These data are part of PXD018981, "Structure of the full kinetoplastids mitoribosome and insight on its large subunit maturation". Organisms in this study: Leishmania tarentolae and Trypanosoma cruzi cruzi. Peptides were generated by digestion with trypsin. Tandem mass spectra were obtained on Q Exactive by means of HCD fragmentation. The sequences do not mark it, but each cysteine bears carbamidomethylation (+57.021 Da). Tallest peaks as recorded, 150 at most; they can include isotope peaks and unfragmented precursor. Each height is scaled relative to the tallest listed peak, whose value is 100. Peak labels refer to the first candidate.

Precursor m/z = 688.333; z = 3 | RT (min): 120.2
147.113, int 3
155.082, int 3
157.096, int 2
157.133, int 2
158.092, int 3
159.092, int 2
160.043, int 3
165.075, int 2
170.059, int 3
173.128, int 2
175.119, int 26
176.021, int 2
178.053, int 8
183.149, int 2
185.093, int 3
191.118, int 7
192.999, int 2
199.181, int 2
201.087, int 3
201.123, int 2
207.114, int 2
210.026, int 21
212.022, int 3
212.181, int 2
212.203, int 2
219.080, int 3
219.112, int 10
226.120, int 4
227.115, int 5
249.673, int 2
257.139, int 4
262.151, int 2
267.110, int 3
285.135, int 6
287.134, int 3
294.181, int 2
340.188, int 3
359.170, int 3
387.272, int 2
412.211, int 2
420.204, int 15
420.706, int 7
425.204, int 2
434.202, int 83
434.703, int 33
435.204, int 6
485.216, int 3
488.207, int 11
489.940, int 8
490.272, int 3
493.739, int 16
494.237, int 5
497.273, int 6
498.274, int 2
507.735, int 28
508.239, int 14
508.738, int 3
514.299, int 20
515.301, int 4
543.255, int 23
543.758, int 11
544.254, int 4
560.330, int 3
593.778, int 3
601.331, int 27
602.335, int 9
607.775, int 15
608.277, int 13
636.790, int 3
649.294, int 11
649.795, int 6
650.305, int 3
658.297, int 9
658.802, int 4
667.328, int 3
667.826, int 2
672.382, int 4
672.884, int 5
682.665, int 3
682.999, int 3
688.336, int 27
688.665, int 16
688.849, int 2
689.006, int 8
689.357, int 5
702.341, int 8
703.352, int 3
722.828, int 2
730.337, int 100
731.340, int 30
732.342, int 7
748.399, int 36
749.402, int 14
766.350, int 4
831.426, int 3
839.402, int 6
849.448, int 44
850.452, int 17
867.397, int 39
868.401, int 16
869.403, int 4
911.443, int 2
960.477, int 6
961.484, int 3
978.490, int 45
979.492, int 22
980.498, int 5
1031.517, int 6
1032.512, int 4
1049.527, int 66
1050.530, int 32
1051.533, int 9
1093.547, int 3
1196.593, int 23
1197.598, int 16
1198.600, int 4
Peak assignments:
  175.119 y1
  514.299 y4
  601.331 y5
  748.399 y6
  849.448 y7
  978.490 y8
  1049.527 y9
  1196.593 y10
  667.328 y11^2+
  359.170 b3
  488.207 b4
  730.337 b6
  867.397 b7
  434.202 b7^2+
  507.735 b8^2+
  543.255 b9^2+
  607.775 b10^2+
  658.297 b11^2+
  158.092 y1-NH3
  287.134 y2-NH3
  497.273 y4-NH3
  960.477 y8-H2O
  1031.517 y9-H2O
  227.115 b2-NH3
  649.294 b11-H2O^2+
  722.828 b12-H2O^2+
  766.350 b13-H2O^2+
  702.341 a6
  839.402 a7
  688.336 p^3+
  157.096 int(SP-CO)
  185.093 int(SP)
  191.118 int(FA-CO)
  201.087 int(AE)
  219.112 int(FA)
  257.139 int(HF-CO)
  267.110 int(EH)
  285.135 int(HF)
  340.188 int(PIE)
  485.216 int(EHFA)
  434.703 b7^2+ M+1
  435.204 b7^2+ M+2
  498.274 y4-NH3 M+1
  508.239 b8^2+ M+1
  508.738 b8^2+ M+2
  515.301 y4 M+1
  543.758 b9^2+ M+1
  602.335 y5 M+1
  608.277 b10^2+ M+1
  649.795 b11-H2O^2+ M+1
  658.802 b11^2+ M+1
  667.826 y11^2+ M+1
  688.665 p^3+ M+1
  689.006 p^3+ M+2
  731.340 b6 M+1
  732.342 b6 M+2
  749.402 y6 M+1
  850.452 y7 M+1
  868.401 b7 M+1
  869.403 b7 M+2
  961.484 y8-H2O M+1
  979.492 y8 M+1
  980.498 y8 M+2
  1032.512 y9-H2O M+1
  1050.530 y9 M+1
  1051.533 y9 M+2
  1197.598 y10 M+1
  1198.600 y10 M+2
Putative IDs:
1) SRDEIEHFAETFSPIER | very high, 99%
Mods: none
Formula: C90H135N25O31
Calculated mass: 2061.9756 Da
Explained intensity: 85%
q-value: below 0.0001